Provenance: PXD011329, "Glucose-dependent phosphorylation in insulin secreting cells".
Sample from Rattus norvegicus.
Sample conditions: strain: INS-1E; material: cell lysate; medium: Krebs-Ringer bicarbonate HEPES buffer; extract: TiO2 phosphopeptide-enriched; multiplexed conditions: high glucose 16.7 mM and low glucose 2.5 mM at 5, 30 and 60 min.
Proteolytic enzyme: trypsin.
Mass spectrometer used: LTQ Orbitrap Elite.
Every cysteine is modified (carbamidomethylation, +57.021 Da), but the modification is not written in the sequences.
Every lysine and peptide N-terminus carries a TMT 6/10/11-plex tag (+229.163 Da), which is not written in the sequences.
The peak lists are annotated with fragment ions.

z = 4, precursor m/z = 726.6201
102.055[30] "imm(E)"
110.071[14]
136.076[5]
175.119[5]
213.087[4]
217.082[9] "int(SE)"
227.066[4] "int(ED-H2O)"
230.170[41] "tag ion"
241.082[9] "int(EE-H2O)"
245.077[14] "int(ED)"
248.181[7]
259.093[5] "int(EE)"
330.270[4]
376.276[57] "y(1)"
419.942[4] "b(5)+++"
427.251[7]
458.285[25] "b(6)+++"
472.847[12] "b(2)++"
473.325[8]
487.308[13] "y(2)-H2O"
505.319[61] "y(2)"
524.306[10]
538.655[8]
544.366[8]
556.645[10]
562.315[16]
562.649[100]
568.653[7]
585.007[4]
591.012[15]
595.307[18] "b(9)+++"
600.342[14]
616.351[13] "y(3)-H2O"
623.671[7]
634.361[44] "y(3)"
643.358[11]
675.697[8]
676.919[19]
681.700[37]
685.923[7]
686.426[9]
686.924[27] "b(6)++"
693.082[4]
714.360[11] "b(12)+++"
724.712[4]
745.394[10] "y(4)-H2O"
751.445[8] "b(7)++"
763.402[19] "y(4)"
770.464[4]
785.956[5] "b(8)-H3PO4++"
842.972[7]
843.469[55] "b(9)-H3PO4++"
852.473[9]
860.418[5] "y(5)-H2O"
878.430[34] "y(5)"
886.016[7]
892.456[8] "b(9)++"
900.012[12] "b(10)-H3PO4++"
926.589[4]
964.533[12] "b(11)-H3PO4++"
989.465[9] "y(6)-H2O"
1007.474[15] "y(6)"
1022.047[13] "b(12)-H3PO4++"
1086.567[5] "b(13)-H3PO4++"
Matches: {"KKPSEDES[+79.9663]DLEDEEEK": "99%"}
Modifications: phosphorylation on S8 | Molecular formula: C109[13C]16H204N23[15N]4O48P | Calculated monoisotopic mass: 2902.4508 Da | Matched intensity: 61% | Backbone bonds with an ion: 11 of 15 | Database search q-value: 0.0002 | Residues whose order the peaks leave open: K1-K2, P3-E5, S8-D9